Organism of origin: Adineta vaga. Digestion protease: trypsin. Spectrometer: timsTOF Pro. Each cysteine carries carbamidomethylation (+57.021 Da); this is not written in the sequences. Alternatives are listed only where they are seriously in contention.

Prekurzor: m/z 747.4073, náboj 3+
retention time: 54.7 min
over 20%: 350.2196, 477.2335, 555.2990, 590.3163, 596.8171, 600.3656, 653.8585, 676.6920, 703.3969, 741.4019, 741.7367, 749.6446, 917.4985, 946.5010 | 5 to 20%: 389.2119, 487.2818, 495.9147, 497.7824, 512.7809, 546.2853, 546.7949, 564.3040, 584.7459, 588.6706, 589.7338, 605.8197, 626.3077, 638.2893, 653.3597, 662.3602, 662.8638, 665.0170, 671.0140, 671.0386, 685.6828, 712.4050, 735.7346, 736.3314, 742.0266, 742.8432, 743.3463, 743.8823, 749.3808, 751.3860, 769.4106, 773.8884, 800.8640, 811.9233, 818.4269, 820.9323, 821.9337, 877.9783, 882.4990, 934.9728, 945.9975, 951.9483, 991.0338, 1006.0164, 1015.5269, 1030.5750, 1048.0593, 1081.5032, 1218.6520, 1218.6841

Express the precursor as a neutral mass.
2239.200 Da, obtained as 3 × (m/z − 1.00728).

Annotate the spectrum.
477.23 = y4; 590.32 = y5; 703.40 = y6; 818.43 = y7; 917.50 = y8; 1030.58 = y9; 1218.65 = y11; 820.93 = y15++; 946.00 = y17++; 676.69 = y18+++; 350.22 = b3; 487.28 = b4; 600.37 = b5; 555.30 = b10++; 605.82 = b11++; 662.36 = b12++; 769.41 = b14++; 882.50 = b16++; 811.92 = y15-H2O++; 1006.02 = y18-NH3++; 546.29 = b10-H2O++; 596.82 = b11-H2O++; 653.36 = b12-H2O++; 741.40 = parent-H2O+++; 741.74 = parent-NH3+++; 662.86 = b12++ iso1; 946.50 = y17++ iso1

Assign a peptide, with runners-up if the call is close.
VIHHLPSTHSTIVDLLTDNK
Match probability: 99%